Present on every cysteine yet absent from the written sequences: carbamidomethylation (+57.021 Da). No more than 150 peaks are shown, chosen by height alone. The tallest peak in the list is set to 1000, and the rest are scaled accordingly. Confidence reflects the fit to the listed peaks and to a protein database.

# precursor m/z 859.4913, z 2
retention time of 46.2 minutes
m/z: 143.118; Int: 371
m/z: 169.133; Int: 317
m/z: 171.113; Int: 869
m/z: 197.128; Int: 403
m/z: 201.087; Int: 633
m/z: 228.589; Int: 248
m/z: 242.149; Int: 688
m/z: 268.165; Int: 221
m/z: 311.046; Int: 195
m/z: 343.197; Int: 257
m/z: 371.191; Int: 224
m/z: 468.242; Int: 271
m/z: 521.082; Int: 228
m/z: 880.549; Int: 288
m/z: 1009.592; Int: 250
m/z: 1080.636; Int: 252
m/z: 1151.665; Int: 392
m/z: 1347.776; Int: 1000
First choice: AVAEPVAAEPVLVEPVK [very high]
Modified residues: none; Formula: C79H132N18O24; Intensity explained: 91%; Bond coverage: 8 of 16; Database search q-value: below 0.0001; Source protein: Sec-independent protein translocase protein TatB (tatB, B8GX56); Protein positions: 144-160; Order not fixed by the main ion series: A1-V2, P10-K17
Peak annotations: 143.118 [a2]; 169.133 [int(PV-CO)]; 171.113 [b2]; 197.128 [int(PV)]; 201.087 [int(AE)]; 242.149 [b3]; 268.165 [int(PVA)]; 343.197 [a4]; 371.191 [b4]; 468.242 [b5]; 880.549 [y8]; 1009.592 [y9]; 1080.636 [y10]; 1151.665 [y11]; 1347.776 [y13]

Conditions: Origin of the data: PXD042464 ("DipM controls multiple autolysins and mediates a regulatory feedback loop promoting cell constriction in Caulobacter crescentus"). The specimen is from Caulobacter vibrioides. Formaldehyde-crosslinked cells grown in M2G with xylose were lysed (French press, Triton X-100), anti-FLAG magnetic bead pull-down, on-bead trypsin digestion, C18 cleanup, LC-MS/MS on Q Exactive Plus. The sample: strain: NA1000 derivative; material: cells; extract: anti-FLAG co-immunoprecipitation after formaldehyde crosslinking. Cleavage enzyme: trypsin. The instrument was Q Exactive Plus, and the fragmentation method was HCD.